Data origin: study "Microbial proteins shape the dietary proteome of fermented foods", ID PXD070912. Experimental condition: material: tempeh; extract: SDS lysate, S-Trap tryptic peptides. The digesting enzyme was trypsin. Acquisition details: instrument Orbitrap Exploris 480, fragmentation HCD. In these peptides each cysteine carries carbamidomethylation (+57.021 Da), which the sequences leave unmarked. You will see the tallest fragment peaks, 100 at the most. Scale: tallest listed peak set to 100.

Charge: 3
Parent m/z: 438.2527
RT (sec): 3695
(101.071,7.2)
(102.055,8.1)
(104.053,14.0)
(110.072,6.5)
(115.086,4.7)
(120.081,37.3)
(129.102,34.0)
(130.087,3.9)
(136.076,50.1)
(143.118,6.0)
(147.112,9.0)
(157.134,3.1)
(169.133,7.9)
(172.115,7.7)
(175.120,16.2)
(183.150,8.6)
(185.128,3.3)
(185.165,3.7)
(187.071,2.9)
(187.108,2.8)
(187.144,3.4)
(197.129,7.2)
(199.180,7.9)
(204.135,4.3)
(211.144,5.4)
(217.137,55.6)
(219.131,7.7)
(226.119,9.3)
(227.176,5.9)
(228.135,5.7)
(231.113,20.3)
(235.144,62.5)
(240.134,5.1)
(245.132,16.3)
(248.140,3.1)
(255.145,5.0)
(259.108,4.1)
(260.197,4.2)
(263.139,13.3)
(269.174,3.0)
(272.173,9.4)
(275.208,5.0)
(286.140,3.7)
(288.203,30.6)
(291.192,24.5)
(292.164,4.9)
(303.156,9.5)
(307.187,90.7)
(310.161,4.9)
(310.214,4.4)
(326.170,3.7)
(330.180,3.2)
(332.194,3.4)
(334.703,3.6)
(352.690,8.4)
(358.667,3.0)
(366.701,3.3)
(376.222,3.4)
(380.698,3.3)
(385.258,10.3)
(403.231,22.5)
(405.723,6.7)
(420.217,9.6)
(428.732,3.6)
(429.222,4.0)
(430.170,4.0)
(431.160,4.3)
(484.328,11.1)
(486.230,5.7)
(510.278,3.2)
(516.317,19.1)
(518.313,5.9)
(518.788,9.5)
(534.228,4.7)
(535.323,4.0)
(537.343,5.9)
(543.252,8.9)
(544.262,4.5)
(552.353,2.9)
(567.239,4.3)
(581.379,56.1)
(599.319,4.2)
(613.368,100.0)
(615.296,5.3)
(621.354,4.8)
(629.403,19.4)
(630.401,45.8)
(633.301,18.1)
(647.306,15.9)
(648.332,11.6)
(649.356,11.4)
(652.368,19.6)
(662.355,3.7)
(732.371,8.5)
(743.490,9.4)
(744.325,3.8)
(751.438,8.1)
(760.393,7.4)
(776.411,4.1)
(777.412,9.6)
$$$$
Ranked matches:
1. ADGNKFVPVIPR, near certain, 99%
Modifications: none
Elemental formula: C60H97N17O16
Calculated mass: 1311.7299 Da
Error: +4.8 ppm
Intensity explained: 18%
Neutral mass: 1311.736 Da
Assignments: y1 (175.120), y2 (272.173), y3 (385.258), y4 (484.328), y5 (581.379), y5^2 (291.192), y9^2 (535.323), y11^2 (621.354), b2 (187.071), b5 (486.230), b6 (633.301), b7 (732.371), y2-NH3 (255.145), b6-H2O (615.296), imm. F (120.081)